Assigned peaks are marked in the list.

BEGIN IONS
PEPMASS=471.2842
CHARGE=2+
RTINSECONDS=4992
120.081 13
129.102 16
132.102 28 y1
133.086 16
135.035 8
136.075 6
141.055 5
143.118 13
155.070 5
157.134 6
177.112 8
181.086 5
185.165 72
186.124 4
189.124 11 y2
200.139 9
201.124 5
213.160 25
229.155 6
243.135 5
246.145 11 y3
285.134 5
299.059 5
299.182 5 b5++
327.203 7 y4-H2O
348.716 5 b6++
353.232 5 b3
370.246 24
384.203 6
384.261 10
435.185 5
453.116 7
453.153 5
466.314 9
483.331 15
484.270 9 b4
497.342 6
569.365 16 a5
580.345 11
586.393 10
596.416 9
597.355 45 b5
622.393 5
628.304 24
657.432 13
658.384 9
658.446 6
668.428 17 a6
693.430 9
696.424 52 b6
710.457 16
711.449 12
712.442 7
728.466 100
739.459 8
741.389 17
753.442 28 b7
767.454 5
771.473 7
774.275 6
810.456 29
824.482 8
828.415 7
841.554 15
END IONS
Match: RPVMLVGGL
Confidence in the match: secure
Modified residues: none | Formula: C42H76N12O10S | Mass error: +1.1 ppm | Cleavages seen: 6 of 8 | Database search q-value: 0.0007 | Species: Homo sapiens | Observed mass: 940.554 Da
Likely interfering peptide: VLAAKVLNL, charge 2, m/z 470.81; its peaks: 213.160 = b2, 483.331 = b5, 586.393 = y5, 657.432 = y6, 728.466 = y7, 841.554 = y8

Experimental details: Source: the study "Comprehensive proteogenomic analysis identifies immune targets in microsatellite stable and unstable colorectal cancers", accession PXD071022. Biological source: Homo sapiens. No protease was used to prepare these peptides. The data come from Orbitrap Ascend.